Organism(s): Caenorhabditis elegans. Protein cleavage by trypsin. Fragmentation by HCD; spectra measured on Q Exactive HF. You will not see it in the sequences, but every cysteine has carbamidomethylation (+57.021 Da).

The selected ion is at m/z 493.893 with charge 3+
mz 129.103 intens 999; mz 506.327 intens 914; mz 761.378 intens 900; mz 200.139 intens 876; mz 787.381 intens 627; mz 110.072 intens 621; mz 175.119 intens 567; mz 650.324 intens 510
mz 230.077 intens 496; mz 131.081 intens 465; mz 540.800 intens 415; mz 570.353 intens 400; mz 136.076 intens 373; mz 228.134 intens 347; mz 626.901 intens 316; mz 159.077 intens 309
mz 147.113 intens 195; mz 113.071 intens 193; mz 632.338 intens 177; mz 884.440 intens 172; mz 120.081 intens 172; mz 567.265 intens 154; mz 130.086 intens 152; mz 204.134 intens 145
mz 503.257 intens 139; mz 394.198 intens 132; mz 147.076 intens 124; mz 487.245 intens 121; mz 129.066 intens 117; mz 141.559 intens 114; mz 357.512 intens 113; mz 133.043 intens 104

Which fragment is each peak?
175.119 y1 +R; 503.257 y4 +DNV; 650.324 y5 +F; 787.381 y6 +H; 394.198 y6 2+; 487.245 y8 2+ +SV; 567.265 y9 2+ +C; 159.077 b2 +AS; 131.081 a2; 110.072 imm H; 120.081 imm F; 133.043 imm C(cam)

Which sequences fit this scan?
#1 ASSTCSVHFDNVR (0.99)

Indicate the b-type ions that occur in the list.
b2.

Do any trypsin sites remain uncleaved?
No.

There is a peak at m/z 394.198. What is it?
At m/z 394.198: y6 2+, corresponding to the last 6 residues (HFDNVR), charge 2+.